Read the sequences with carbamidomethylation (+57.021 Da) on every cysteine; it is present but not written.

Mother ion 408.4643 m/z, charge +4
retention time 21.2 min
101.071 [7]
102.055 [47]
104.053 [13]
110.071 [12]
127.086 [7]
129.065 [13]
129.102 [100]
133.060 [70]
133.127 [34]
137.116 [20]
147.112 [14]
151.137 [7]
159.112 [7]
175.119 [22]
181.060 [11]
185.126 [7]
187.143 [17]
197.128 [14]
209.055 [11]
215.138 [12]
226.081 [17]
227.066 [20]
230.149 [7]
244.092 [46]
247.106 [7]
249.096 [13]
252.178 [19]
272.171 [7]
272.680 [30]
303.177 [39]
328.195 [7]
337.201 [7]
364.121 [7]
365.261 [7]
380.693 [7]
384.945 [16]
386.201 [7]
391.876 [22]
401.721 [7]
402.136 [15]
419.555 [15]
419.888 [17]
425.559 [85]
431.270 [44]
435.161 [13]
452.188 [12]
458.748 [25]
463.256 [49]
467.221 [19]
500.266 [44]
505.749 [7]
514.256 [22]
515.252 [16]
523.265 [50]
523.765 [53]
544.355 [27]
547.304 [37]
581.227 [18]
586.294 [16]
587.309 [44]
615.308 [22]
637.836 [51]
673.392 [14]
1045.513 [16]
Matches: {"DQLTKENEELKQR": "99%"}
Mass error: -2.5 ppm
Backbone bonds with an ion: 11 of 12
Source protein: Nucleoprotein TPR (TPR, P12270)
Measured neutral mass: 1629.828 Da
Residues whose order the peaks leave open: D1-Q2
Peak identities: {"y10^3": 425.559, "y8^2+i": 523.765, "y10^2": 637.836, "y8^2": 523.265, "y11^3": 463.256, "imm. E": 102.055, "b2": 244.092, "y3": 431.270, "y9^2": 587.309, "int EELK": 500.266, "y2": 303.177, "y4^2": 272.680, "y4": 544.355, "y7^2": 458.748, "y1": 175.119, "y9^3": 391.876, "y8-H2O^2": 514.256, "b2-NH3": 227.066, "int LT-CO": 187.143, "b2-H2O": 226.081, "y8": 1045.513, "int LT-H2O": 197.128, "y5": 673.392, "int LT": 215.138, "int TK": 230.149, "y6^2": 401.721, "y5-H2O^2": 328.195, "imm. Q": 101.071, "y5^2": 337.201}

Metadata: In terms of species, the sample is from Homo sapiens. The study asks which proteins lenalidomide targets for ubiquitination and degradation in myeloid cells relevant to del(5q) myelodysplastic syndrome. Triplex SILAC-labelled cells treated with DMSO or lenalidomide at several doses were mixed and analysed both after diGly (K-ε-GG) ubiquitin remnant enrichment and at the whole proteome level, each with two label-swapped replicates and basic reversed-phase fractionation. Enzyme: trypsin. Fragmentation | HCD.